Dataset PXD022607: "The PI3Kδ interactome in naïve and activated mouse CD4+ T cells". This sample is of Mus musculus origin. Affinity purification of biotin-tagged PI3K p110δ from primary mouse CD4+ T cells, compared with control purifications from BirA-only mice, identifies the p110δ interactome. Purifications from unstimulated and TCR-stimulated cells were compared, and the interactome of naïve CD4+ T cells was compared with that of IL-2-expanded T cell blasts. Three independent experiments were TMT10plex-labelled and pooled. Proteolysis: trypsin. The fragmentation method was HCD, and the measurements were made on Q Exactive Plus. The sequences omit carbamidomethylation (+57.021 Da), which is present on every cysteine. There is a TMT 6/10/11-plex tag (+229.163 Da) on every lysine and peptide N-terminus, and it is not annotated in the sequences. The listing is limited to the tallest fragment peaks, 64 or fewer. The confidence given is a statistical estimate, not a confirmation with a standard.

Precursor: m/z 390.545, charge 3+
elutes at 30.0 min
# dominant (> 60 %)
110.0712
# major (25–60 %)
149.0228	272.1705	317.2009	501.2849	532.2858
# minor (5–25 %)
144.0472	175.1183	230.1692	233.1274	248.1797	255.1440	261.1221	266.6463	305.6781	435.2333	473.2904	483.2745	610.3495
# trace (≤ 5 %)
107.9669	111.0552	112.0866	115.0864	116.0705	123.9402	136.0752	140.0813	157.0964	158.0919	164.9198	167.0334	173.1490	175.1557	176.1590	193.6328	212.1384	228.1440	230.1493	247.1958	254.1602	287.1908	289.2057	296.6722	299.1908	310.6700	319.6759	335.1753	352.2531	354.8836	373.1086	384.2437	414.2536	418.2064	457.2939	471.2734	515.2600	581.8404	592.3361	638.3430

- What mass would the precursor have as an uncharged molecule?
  Subtract 1.00728 from the m/z and multiply the result by 3: 1168.613 Da.

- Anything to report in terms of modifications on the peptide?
  No modifications to list.

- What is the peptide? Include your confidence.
  SPSHPYPR (confident)

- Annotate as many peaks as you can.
  y1+ 175.1183, y2+ 272.1705, y3+ 435.2333, y4+ 532.2858, y4++ 266.6463, y5++ 335.1753, b1+ 317.2009, b2+ 414.2536, b3+ 501.2849, b4+ 638.3430, b4++ 319.6759, y1-NH3+ 158.0919, y2-H2O+ 254.1602, y2-NH3+ 255.1440, y3-NH3+ 418.2064, y4-NH3+ 515.2600, b3-H2O+ 483.2745, b4-H2O++ 310.6700, a1+ 289.2057, a3+ 473.2904, a4+ 610.3495, internal PY-CO 233.1274, internal PY 261.1221, immonium H 110.0712, immonium R-NH3 112.0866, immonium Y 136.0752, whole tag 230.1692